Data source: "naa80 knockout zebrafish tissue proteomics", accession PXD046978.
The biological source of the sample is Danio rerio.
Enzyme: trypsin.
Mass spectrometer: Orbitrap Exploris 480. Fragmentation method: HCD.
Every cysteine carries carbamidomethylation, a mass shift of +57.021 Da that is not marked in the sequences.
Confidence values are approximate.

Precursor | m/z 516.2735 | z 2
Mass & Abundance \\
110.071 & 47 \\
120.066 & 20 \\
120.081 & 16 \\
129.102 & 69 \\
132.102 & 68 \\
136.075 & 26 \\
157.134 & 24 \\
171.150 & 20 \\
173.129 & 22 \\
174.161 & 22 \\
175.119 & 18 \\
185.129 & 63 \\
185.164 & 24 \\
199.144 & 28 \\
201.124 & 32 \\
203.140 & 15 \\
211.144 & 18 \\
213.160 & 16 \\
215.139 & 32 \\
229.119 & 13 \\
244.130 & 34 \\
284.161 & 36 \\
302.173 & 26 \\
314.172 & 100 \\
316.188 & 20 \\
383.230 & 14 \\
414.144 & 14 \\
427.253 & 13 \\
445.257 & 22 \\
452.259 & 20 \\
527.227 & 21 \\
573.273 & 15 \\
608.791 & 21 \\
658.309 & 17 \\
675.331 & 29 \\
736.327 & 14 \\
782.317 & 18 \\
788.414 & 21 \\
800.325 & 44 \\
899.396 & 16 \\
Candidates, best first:
* SGVLGEKDNL (65%)
* none of these (35%)
Peak labels:
| m/z | ion |
|---|---|
| 132.10 | y1 |
| 229.12 | y2-NH3 |
| 244.13 | b3 |
| 658.31 | y6-NH3 |
| 675.33 | y6 |
| 788.41 | y7 |